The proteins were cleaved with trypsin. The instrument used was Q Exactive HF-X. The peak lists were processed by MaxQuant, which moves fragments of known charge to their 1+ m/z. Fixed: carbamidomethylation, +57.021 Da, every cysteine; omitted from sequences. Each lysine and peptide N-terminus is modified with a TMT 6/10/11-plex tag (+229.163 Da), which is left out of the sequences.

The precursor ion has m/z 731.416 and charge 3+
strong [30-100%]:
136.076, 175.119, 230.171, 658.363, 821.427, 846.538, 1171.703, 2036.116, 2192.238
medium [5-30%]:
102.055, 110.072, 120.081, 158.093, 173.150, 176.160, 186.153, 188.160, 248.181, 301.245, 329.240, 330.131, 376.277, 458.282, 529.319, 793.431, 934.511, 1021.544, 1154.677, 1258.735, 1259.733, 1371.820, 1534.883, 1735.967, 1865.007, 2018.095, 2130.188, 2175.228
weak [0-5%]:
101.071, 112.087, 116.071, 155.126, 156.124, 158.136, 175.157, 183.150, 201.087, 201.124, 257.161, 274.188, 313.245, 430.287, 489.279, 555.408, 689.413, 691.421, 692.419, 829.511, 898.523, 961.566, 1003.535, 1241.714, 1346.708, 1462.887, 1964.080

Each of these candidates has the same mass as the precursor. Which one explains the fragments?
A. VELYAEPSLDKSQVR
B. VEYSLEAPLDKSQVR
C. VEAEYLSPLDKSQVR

Option C.

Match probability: 0.99
Fragment ions:
101.071: imm(Q)
102.055: imm(E)
112.087: imm(R-NH3)
136.076: imm(Y)
158.093: y1-NH3
175.119: y1
201.087: internal-EA
201.124: internal-LS
230.171: tag ion
257.161: y2-NH3
274.188: y2
301.245: a1
329.240: b1
330.131: internal-EAE
430.287: a2
458.282: b2
489.279: y4
529.319: b3
658.363: b4
793.431: a5
821.427: b5
829.511: y5-NH3
846.538: y5
898.523: internal-PLDKSQ
934.511: b6
961.566: y6
1003.535: b7-H2O
1021.544: b7
1154.677: y8-NH3
1171.703: y8
1241.714: y9-NH3
1258.735: y9
1259.733: y9 iso1
1346.708: b10
1371.820: y10
1534.883: y11
2192.238: p